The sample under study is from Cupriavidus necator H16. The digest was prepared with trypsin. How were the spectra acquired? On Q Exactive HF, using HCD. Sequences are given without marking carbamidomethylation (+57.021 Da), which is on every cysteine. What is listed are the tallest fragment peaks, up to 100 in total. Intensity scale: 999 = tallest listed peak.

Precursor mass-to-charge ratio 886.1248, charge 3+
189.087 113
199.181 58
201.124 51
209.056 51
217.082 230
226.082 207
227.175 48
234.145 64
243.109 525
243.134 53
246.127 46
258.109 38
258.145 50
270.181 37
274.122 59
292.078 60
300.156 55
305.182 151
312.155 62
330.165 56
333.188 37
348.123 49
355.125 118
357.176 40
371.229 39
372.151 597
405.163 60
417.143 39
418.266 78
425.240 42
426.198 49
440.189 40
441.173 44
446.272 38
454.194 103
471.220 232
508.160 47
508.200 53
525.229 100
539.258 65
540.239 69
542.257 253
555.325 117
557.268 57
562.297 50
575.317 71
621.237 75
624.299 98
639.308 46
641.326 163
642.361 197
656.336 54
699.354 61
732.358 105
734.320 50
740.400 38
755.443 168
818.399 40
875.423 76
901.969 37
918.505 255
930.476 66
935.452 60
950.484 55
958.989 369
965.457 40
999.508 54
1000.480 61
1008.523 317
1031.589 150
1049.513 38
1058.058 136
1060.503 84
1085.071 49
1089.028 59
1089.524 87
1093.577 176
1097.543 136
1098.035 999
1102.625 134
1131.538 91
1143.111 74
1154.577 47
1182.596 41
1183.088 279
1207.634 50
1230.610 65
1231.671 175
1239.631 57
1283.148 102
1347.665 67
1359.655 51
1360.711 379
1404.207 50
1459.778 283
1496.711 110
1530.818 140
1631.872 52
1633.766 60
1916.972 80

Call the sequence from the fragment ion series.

Given a precursor m/z of 886.1248 and a charge of 3+, the neutral mass equals 2655.353 Da.

Here is the y series, read from the C-terminus and starting from water plus a proton (19.018):
y2 234.145: +215.127 = maybe K + S; order not shown
y3 305.182: +71.037 = A
y4 418.266: +113.084 = L/I
y5 555.325: +137.059 = H
y6 642.361: +87.036 = S
y7 755.443: +113.082 = L/I
y8 918.505: +163.062 = Y
y9 1031.589: +113.084 = L/I
y10 1102.625: +71.036 = A
y11 1231.671: +129.046 = E
y12 1360.711: +129.040 = E
y13 1459.778: +99.067 = V
y14 1530.818: +71.040 = A
y15 1631.872: +101.054 = T
y(n) 1916.972: +285.100 = a stretch that the mass alone does not identify
Step from the last y ion to MH+: 739.39 = a stretch that the mass alone does not identify

For the b series, read from the N-terminus and start from a proton (1.007):
b2 243.109: +242.102 = maybe N + Q; order not shown
b3 372.151: +129.042 = E
b4 471.220: +99.069 = V
b5 542.257: +71.037 = A
b6 641.326: +99.069 = V
b7 740.400: +99.074 = V

Combined: {242.102}EVAVV{285.100}TAVEEALYLSHLA{215.127}. These steps give only the mass of each gap. Leu and Ile weigh the same, so both are written L.

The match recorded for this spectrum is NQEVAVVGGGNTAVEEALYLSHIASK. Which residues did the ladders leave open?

242.102 Da is NQ, whose residues add up to 242.102.
285.100 Da is GGGN, whose residues add up to 285.107.
215.127 Da is SK, whose residues add up to 215.127.
Its calculated mass is 2655.350 Da, and the precursor gives 2655.353.

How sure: 99%
Identified fragments: 201.124 [y4-NH3++], 226.082 [b2-NH3], 234.145 [y2], 243.109 [b2], 258.109 [internal QE], 270.181 [internal VAV], 300.156 [internal EVA], 305.182 [y3], 355.125 [b3-NH3], 357.176 [internal QEV], 372.151 [b3], 418.266 [y4], 454.194 [b4-NH3], 471.220 [b4], 525.229 [b5-NH3], 542.257 [b5], 555.325 [y5], 624.299 [b6-NH3], 641.326 [b6], 642.361 [y6], 740.400 [b7], 755.443 [y7], 901.969 [y17++], 918.505 [y8], 930.476 [y18++], 950.484 [y19-NH3++], 958.989 [y19++], 1008.523 [y20++], 1031.589 [y9], 1058.058 [y21++], 1085.071 [y22-NH3++], 1093.577 [y22++], 1102.625 [y10], 1143.111 [y23++], 1207.634 [y24++], 1231.671 [y11], 1360.711 [y12], 1459.778 [y13], 1530.818 [y14], 1631.872 [y15], 1916.972 [y19]
Another precursor seems to contribute: SEMCLILESLGIPVEVHHHEVAGQGQNEIGTR (4+, m/z 885.69): 217.082 [b2], 333.188 [y3], 348.123 [b3], 446.272 [y4], 575.317 [y5], 621.237 [b5], 734.320 [b6]